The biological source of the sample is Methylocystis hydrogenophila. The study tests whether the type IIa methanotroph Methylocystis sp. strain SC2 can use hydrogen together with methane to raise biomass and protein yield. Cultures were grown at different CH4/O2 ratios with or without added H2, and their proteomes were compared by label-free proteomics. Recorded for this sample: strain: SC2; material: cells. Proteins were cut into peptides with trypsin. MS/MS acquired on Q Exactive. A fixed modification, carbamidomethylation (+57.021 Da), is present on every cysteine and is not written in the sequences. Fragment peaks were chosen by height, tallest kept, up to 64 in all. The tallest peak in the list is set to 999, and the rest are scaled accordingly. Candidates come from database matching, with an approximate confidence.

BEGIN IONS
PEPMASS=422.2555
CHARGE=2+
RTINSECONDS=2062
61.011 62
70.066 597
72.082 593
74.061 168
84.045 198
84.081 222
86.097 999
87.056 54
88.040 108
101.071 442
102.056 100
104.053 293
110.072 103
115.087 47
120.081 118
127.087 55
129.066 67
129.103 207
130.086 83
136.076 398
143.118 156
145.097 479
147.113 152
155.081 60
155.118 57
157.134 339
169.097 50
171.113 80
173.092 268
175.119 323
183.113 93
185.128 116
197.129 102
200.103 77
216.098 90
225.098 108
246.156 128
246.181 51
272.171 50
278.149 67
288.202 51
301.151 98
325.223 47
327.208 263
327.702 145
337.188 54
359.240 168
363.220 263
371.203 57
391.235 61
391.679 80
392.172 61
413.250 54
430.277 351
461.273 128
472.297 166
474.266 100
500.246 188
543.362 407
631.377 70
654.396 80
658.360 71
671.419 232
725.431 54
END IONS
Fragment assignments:
175.119 y(1)
246.156 y(2)
359.240 y(3)
430.277 y(4)
543.362 y(5)
671.419 y(6)
173.092 b(2)
301.151 b(3)
654.396 y(6)-17
327.702 y(6)-17(2+)
725.431 y(7)-17
363.220 y(7)-17(2+)
155.081 b(2)-18
74.061 a(1)
145.097 a(2)
413.250 p-18(2+)
84.045 immonium Q-17
86.097 immonium L/I
101.071 immonium Q
Interpretation: TAQLALAR
Probability correct: 0.99
Elemental formula: C36H66N12O11
Theoretical neutral mass: 842.4974 Da
Backbone bonds with an ion: 6 of 7
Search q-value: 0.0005
Protein match: MFS transporter (sun, A0A9W6GVW5)
Precursor neutral mass: 842.496 Da
Order taken from the database: T1-A2